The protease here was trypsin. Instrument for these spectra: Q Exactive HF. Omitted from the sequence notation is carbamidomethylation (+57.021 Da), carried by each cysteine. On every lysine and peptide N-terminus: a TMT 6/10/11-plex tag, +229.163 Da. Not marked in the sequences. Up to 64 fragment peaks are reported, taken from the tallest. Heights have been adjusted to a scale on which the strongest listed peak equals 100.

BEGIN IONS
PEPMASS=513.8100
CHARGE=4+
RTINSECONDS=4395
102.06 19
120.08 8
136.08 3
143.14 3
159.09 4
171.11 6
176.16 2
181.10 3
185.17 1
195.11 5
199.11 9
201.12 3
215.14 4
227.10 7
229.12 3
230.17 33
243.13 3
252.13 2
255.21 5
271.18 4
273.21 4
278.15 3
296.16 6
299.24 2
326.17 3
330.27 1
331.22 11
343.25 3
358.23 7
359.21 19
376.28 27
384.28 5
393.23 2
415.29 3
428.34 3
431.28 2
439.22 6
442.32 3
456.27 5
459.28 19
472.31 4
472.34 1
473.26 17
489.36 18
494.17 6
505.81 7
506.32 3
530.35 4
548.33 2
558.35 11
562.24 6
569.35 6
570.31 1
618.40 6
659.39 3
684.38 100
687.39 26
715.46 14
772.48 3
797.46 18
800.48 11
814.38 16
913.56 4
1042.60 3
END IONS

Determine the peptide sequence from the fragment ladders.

At charge 4+, a precursor m/z of 513.8100 gives a neutral mass of 2051.211 Da.

From a start of water plus a proton (19.018), the y ions read from the C-terminal end:
y1 376.28: +357.26 = K(+229.16)
y2 489.36: +113.08 = L/I
y3 618.40: +129.04 = E
y4 715.46: +97.06 = P
From the final y ion to the full peptide (MH+): 1336.76 = an unassigned stretch

Beginning at a proton (1.007), read the b ions from the N-terminus:
b1 331.22: +330.21 = T with the terminal +229.16
b2 459.28: +128.06 = Q
b3 558.35: +99.07 = V
b4 687.39: +129.04 = E
b5 800.48: +113.09 = L/I
b6 913.56: +113.08 = L/I
b7 1042.60: +129.04 = E

From b 1042.60, y 715.46 and the neutral mass: 295.17 = an unassigned stretch

These steps get as far as TQVELLE<gap 295.17>PELK, leaving the gaps open. Mass does not tell L from I, so L stands for either.

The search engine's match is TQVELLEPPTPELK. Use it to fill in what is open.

295.17 = PPT (calculated 295.153)
The whole peptide comes to 2051.192 Da, against 2051.211 measured.

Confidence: 90%
Assignments: 230.17 = tag ion, 376.28 = y1, 687.39 = b4, 102.06 = imm(E), 459.28 = b2, 489.36 = y2, 797.46 = y12²⁺, 715.46 = y4, 558.35 = b3, 331.22 = b1, 800.48 = b5, 358.23 = y4²⁺, 505.81 = y7²⁺, 618.40 = y3, 296.16 = internal-PPT, 913.56 = b6, 530.35 = a3, 659.39 = a4, 278.15 = internal-PPT-H2O, 1042.60 = b7, 772.48 = a5, 431.28 = a2